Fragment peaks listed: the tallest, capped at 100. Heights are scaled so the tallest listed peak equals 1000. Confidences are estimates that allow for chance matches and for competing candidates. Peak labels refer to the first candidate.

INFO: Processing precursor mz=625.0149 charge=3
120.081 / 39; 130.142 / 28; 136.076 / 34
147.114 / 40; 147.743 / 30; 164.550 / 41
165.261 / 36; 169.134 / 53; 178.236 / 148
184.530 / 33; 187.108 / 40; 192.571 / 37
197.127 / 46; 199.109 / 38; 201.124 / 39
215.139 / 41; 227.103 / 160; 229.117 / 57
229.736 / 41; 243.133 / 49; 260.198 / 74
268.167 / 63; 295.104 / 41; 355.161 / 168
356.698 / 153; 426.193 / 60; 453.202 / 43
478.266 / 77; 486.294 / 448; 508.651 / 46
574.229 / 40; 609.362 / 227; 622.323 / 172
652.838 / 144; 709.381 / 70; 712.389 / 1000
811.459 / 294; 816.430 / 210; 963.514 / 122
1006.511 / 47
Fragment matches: y1 (147.11); internal-PV-CO (169.13); internal-PV (197.13); internal-PE-CO (199.11); a2 (201.12); internal-EL-CO (215.14); internal-PE (227.10); b2 (229.12); internal-EL (243.13); y2 (260.20); internal-PVA (268.17); internal-PAAD (355.16); y6++ (356.70); internal-PEPE (453.20); y4 (486.29); b6 (609.36); y14-NH3++ (709.38); y6 (712.39); y7 (811.46); b10 (963.51)
Rank 1: IDLPVAPAADVVPEPELK (fairly high)
Error: -0.8 ppm
Species: Trichoplusia ni
Residues whose order the peaks leave open: I1-D2, L3-A6, P7-D10, P13-E14, P15-E16

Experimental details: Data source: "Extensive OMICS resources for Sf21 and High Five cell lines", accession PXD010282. The study's record names Spodoptera frugiperda and Trichoplusia ni. Recorded for this sample: strain: High Five; material: cells; extract: tryptic peptides, high pH reversed-phase prefractionated; method: MaxQuant Andromeda peak list, HCD FTMS. Enzyme used for proteolysis: trypsin. Multiply charged fragments may be listed at their singly charged m/z, since the data were charge-deconvoluted.